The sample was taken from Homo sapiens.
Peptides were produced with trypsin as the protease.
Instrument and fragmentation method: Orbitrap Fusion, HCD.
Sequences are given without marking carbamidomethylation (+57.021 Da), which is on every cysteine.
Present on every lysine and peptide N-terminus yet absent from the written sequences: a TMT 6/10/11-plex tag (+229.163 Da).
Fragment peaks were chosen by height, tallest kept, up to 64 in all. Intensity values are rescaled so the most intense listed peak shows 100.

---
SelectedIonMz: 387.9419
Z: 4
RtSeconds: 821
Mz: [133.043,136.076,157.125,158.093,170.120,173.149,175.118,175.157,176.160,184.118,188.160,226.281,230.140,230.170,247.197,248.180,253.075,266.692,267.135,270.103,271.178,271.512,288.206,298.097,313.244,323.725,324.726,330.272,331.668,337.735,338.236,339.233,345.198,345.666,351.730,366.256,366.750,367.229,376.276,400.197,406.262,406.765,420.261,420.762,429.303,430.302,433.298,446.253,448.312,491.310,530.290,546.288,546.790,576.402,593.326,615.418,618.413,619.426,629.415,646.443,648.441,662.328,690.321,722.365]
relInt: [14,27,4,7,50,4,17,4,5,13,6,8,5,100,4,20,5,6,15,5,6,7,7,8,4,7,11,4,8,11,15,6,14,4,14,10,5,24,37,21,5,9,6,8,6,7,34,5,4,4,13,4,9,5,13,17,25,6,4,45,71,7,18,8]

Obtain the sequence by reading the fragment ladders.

Precursor (4+) at m/z 387.9419: neutral mass 1547.738 Da.

y series | from C-terminus | start H2O + H+ (19.018):
y1 376.276: +357.258 = K(+229.16)
y2 433.298: +57.022 = G
y3 593.326: +160.028 = C(+57.02)
y4 722.365: +129.039 = E
The last y ion falls 826.38 short of MH+, which corresponds to a gap that this step does not resolve

Starting from a proton (1.007), the b series reads from the N-terminus:
b1 367.229: +366.222 = H with the terminal +229.16
b2 530.290: +163.061 = Y
b3 690.321: +160.031 = C(+57.02)

From b 690.321, y 722.365 and the neutral mass: 137.07 = H

The matching sequence is HYCHECGK, which has a calculated mass of 1547.738 Da.

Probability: 99%
Matched peaks: 376.28 y1; 433.30 y2; 593.33 y3; 722.37 y4; 367.23 b1; 184.12 b1++; 530.29 b2; 690.32 b3; 345.67 b3++; 339.23 a1; 662.33 a3; 133.04 Imm-C(cam); 136.08 Imm-Y; 230.17 cleaved tag